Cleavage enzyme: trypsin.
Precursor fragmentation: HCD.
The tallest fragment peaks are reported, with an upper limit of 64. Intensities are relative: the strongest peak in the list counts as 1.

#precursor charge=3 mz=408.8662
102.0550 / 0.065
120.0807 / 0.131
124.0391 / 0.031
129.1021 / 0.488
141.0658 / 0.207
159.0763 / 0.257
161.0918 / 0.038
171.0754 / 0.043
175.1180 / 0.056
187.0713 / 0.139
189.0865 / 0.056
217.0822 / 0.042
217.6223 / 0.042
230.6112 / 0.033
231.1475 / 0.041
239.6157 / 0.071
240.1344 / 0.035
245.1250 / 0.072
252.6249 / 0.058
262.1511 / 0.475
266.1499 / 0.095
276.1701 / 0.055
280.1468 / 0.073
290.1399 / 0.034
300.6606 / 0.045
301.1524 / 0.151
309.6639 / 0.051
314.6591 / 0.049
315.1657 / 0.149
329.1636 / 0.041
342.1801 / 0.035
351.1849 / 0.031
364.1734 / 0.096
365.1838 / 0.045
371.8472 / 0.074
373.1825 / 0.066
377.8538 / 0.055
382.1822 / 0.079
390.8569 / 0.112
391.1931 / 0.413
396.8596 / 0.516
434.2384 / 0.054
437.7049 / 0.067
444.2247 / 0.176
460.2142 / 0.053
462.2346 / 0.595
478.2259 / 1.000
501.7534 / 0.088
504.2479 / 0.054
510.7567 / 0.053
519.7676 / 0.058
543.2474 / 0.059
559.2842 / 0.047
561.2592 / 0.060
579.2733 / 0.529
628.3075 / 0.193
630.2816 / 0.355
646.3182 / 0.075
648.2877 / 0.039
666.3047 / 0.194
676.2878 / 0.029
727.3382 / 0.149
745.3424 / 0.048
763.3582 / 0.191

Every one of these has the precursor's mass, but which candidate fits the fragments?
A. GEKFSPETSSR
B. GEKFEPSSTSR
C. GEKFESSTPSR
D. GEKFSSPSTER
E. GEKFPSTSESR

Selected: E, GEKFPSTSESR. For the b and y ions, the match counts are 11 for A, 8 for B, 8 for C, 7 for D and 17 for E.

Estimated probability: 0.99
Assignments:
y4	478.2259
b4	462.2346
y5	579.2733
y2	262.1511
y3	391.1931
a2	159.0763
y6	666.3047
b6-H2O	628.3075
y7	763.3582
b4-H2O	444.2247
b3	315.1657
b2	187.0713
Imm-F	120.0807
y7++	382.1822
b6	646.3182
b5++	280.1468
y2-NH3	245.1250
y4++	239.6157
y3-H2O	373.1825
Imm-E	102.0550
y5-H2O	561.2592
y9++	519.7676
internal ST	189.0865
y1	175.1180
internal KF	276.1701
a4	434.2384
y4-H2O	460.2142
y9-H2O++	510.7567
b6-H2O++	314.6591
y7-H2O	745.3424
b5	559.2842
b7-H2O++	365.1838
internal ST-H2O	171.0754
internal SE	217.0822
y6-H2O	648.2877
internal ST-CO	161.0918
y5++	290.1399
y4-H2O++	230.6112